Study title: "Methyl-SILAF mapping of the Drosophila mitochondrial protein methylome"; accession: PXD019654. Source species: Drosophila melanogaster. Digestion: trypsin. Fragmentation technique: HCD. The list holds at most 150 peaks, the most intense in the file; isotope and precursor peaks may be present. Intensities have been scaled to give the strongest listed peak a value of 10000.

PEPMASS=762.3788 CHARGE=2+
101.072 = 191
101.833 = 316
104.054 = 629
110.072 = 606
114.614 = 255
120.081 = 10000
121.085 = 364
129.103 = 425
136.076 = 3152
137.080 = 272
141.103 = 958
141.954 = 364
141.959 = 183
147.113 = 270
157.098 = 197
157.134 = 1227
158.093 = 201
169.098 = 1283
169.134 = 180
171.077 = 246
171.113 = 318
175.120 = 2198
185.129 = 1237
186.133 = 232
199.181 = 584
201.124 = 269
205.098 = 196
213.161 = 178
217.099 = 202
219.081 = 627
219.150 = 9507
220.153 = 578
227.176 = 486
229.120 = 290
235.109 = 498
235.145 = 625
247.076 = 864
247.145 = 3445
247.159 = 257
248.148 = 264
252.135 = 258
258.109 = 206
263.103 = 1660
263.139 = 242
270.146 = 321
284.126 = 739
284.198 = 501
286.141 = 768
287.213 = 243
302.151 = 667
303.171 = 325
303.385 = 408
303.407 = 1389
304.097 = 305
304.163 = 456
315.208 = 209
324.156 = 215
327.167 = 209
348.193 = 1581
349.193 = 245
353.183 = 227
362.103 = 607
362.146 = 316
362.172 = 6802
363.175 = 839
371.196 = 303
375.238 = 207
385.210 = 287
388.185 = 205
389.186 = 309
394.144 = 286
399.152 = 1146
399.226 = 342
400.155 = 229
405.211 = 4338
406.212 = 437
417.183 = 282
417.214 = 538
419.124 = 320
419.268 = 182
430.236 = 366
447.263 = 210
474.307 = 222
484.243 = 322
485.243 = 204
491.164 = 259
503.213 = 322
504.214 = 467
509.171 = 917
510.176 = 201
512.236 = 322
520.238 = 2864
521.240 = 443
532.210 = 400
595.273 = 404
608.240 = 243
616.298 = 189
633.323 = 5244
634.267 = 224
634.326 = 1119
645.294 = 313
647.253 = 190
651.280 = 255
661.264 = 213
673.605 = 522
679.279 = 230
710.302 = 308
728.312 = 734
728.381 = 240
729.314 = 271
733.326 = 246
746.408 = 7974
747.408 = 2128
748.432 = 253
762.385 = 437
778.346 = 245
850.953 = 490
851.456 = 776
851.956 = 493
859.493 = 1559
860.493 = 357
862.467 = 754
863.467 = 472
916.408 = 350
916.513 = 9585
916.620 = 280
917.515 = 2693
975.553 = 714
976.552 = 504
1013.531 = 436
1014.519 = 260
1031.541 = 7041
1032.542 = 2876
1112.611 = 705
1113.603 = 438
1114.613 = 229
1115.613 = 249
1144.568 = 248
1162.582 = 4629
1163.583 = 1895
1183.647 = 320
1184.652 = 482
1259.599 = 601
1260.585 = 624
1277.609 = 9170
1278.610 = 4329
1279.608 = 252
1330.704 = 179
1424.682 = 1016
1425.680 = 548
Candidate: VFDMDGLLLDTER - firm, 99%
Modified residues: none | Mass error: +6.1 ppm | Backbone bonds with an ion: 12 of 12 | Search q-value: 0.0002 | Protein match: Probable pseudouridine-5'-phosphatase (Gs1l, Q94529) | Protein positions: 13-25 | Taxon: Drosophila melanogaster | Measured neutral mass: 1522.743 Da | Peptide ends: one end was not made by the enzyme
Labelled peaks: 104.05: imm(M); 120.08: imm(F); 121.09: imm(F) isotope; 158.09: y1-17; 171.11: int. GL; 175.12: y1; 199.18: int. LL-28; 201.12: int. LD-28; 219.08: int. DM-28; 219.15: a2; 220.15: a2 isotope; 227.18: int. LL; 229.12: int. LD; 235.11: int. FD-28; 247.08: int. DM; 247.15: b2; 248.15: b2 isotope; 263.10: int. FD; 284.20: int. GLL; 286.14: int. DGL; 304.10: int. MDG; 304.16: y2; 362.10: int. DMD; 362.17: b3; 363.18: b3 isotope; 388.19: y3-17; 394.14: int. FDM; 399.23: int. DGLL; 405.21: y3; 406.21: y3 isotope; 417.18: int. MDGL; 419.12: int. DMDG; 503.21: y4-17; 509.17: int. FDMD; 510.18: int. FDMD isotope; 520.24: y4; 521.24: y4 isotope; 608.24: b5; 616.30: y5-17; 633.32: y5; 634.33: y5 isotope; 647.25: b6-18; 746.41: y6; 747.41: y6 isotope; 778.35: b7; 859.49: y7; 860.49: y7 isotope; 916.51: y8; 917.52: y8 isotope; 1013.53: y9-18; 1014.52: y9-17; 1031.54: y9; 1032.54: y9 isotope; 1144.57: y10-18; 1162.58: y10; 1163.58: y10 isotope; 1259.60: y11-18; 1260.59: y11-17; 1277.61: y11; 1278.61: y11 isotope; 1279.61: y11 2nd isotope; 1424.68: y12; 1425.68: y12 isotope